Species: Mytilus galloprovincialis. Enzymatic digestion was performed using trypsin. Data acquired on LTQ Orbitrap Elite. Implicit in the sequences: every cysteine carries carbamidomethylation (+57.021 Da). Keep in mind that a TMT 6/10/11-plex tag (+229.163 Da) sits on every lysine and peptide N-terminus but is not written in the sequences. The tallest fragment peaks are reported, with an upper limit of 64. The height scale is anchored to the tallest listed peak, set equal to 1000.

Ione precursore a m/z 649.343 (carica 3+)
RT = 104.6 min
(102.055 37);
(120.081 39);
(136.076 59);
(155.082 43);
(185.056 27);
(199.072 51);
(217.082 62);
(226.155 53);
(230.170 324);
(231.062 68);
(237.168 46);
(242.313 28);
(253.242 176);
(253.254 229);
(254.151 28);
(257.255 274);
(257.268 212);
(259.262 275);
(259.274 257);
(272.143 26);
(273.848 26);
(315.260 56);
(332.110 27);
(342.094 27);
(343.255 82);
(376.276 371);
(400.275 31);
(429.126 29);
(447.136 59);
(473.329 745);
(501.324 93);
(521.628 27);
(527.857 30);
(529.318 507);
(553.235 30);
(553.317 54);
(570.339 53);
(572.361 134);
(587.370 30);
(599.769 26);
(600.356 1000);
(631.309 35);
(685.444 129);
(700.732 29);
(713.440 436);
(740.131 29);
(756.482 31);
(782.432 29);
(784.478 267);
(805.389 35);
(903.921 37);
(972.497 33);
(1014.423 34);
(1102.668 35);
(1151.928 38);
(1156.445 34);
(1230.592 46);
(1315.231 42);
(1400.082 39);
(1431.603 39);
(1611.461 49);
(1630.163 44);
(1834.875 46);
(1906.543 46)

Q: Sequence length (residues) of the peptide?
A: A total of 14 residues.

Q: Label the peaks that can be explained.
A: 376.276 [y1+ +K], 473.329 [y2+ +P], 237.168 [y2++], 587.370 [y3+ +N], 343.255 [b1+ +I], 400.275 [b2+ +G], 529.318 [b3+ +E], 600.356 [b4+ +A], 713.440 [b5+ +I], 784.478 [b6+ +A], 570.339 [y3-NH3+], 315.260 [a1+], 501.324 [a3+], 572.361 [a4+], 685.444 [a5+], 756.482 [a6+], 199.072 [internal TD-H2O], 217.082 [internal TD], 231.062 [internal DD], 332.110 [internal TDD], 447.136 [internal TDDD], 102.055 [E immonium], 230.170 [intact tag]

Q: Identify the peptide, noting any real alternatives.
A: IGEAIATDDDENPK, 99%

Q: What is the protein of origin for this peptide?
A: cellulase (MGAL_10B058072, A0A8B6CAT4), residues 1393 to 1406.

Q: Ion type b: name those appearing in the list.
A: b1, b2, b3, b4, b5 and b6.

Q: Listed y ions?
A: y1, y2 and y3.